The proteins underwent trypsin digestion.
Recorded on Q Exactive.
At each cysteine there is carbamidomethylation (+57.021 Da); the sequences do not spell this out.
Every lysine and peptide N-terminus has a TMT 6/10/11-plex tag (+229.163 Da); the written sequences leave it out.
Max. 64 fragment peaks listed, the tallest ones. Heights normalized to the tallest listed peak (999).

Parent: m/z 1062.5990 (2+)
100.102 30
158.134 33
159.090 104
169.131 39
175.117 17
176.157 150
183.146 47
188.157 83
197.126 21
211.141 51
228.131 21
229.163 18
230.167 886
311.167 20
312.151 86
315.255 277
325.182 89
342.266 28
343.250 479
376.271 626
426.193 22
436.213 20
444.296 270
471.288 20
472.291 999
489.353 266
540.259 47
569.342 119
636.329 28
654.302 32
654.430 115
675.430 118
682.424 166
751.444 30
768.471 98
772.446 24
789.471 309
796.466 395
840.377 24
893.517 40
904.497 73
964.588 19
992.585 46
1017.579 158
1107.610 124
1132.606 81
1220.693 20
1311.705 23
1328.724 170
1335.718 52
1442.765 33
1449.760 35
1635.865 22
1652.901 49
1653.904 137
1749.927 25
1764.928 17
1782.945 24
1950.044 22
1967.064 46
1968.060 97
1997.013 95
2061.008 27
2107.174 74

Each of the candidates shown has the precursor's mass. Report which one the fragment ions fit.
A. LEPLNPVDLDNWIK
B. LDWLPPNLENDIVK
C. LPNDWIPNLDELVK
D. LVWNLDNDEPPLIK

Select A (LEPLNPVDLDNWIK). Looking at matched b and y ions, we get 21 for A, 2 for B, 2 for C and 4 for D.

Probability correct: 99%
Fragment ions:
376.271: y1
489.353: y2
675.430: y3
789.471: y4
904.497: y5
1017.579: y6
1132.606: y7
1328.724: y9
1442.765: y10
1652.901: y12
343.250: b1
472.291: b2
569.342: b3
682.424: b4
796.466: b5
893.517: b6
992.585: b7
1107.610: b8
1220.693: b9
1335.718: b10
1449.760: b11
772.446: y4-NH3
1311.705: y9-NH3
1764.928: y13-NH3
315.255: a1
444.296: a2
654.430: a4
768.471: a5
964.588: a7
169.131: internal-PV-CO
183.146: internal-PL-CO
197.126: internal-PV
211.141: internal-PL
228.131: internal-LN
311.167: internal-NPV
312.151: internal-PVD
325.182: internal-PLN
426.193: internal-NPVD
540.259: internal-PVDLD
636.329: internal-PLNPVD
654.302: internal-PVDLDN
159.090: W immonium
230.167: intact tag